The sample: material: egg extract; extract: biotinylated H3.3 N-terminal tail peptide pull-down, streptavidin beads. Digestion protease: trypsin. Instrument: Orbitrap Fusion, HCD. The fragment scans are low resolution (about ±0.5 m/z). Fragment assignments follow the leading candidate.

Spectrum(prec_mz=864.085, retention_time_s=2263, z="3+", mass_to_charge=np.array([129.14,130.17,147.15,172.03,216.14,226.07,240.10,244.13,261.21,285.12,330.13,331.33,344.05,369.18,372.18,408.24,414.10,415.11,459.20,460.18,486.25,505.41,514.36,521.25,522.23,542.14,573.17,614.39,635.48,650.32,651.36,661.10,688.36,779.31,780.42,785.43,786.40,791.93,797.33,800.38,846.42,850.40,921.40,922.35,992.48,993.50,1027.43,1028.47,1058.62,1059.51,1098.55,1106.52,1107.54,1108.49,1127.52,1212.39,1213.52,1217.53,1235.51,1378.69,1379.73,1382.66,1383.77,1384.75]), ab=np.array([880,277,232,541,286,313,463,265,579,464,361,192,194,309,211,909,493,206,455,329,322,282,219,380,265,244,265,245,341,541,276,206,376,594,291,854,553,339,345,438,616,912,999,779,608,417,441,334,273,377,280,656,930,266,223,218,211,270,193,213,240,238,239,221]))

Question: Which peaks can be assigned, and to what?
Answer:
ion	m/z
y(1)+	147.15
y(2)+	261.21
y(3)+	408.24
y(4)+	521.25
y(5)+	650.32
y(6)+	779.31
y(7)+	850.40
y(8)+	921.40
y(9)+	992.48
y(10)+	1106.52
y(12)++	661.10
y(13)+	1378.69
b(2)+	172.03
b(3)+	285.12
b(4)+	414.10
b(5)+	542.14
b(8)+	797.33
b(10)+	1027.43
b(11)+	1098.55
b(13)++	635.48
y(1)-H2O+	129.14
y(2)-NH3+	244.13
y(11)-NH3+	1217.53
b(10)++ or a(5)+	514.36
y(5)+ M+1	651.36
y(6)+ M+1	780.42
y(9)+ M+1	993.50
b(10)+ M+1	1028.47

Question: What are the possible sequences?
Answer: GNLEKPASTEANGSQNAAAEELFNK
Estimated probability: 99%

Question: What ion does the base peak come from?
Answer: The peak at m/z 921.40 comes from y(8)+, that is, the last 8 residues (AAEELFNK), charge 1+.

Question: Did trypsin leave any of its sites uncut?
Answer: No missed cleavages.

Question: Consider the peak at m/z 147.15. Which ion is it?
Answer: m/z 147.15, ion y(1)+, the last residue (K), charge 1+.